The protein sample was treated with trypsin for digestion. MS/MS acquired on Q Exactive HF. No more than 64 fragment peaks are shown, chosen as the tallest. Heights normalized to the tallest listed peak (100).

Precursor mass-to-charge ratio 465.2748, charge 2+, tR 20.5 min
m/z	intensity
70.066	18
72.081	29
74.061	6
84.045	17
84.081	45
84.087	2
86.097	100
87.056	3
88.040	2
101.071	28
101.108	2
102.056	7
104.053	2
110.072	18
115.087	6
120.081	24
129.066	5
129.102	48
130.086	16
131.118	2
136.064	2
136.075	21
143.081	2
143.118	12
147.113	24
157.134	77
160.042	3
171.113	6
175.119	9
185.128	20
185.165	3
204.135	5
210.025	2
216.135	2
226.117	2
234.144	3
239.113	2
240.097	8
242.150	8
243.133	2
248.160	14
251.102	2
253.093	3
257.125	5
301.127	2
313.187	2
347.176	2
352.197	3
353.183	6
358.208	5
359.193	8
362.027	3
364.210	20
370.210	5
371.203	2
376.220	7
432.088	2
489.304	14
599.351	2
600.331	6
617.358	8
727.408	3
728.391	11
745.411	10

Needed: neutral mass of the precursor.
The value is 928.535 Da, the product of (m/z − 1.00728) and 2.

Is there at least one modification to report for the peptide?
No reportable modification.

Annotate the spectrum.
147.113 [y1+] | 248.160 [y2+] | 376.220 [y3+] | 489.304 [y4+] | 617.358 [y5+] | 185.128 [b2+] | 313.187 [b3+] | 129.102 [y1-H2O+] | 130.086 [y1-NH3+] | 358.208 [y3-H2O+] | 359.193 [y3-NH3+] | 599.351 [y5-H2O+] | 600.331 [y5-NH3+] | 727.408 [y6-H2O+] | 728.391 [y6-NH3+] | 364.210 [y6-H2O++] | 157.134 [a2+] | 242.150 [internal-LQ] | 257.125 [internal-QQ] | 370.210 [internal-LQQ] | 74.061 [imm(T)] | 84.045 [imm(Q-NH3)] | 84.081 [imm(K-NH3)] | 86.097 [imm(L/I)] | 101.071 [imm(Q)] | 101.108 [imm(K)]

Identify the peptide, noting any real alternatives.
ALQQLQTK (firm)

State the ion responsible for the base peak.
Ion: imm(L/I). m/z: 86.097. Corresponds to the immonium ion of leucine or isoleucine.

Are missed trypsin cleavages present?
No.

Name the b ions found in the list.
b2 and b3.